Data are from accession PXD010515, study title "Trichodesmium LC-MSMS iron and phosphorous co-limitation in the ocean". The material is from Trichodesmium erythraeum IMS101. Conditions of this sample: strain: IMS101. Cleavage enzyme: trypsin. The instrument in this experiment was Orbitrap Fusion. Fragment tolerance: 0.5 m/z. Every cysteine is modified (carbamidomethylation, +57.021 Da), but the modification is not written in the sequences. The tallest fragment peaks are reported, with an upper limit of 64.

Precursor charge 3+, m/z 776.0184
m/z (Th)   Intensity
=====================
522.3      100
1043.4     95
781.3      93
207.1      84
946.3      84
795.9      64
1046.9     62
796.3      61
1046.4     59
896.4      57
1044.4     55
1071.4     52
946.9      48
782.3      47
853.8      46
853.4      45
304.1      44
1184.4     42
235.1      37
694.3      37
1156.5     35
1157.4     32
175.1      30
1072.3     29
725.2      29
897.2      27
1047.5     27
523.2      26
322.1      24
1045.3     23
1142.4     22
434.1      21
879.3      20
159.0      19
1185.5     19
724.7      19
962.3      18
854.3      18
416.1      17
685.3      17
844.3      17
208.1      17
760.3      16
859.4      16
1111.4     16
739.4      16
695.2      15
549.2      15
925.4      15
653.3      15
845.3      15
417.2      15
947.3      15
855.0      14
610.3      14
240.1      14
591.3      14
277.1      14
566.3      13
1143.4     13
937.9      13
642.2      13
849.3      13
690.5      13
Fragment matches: -
Candidates, best first: no reliable match
Observed mass: 2325.033 Da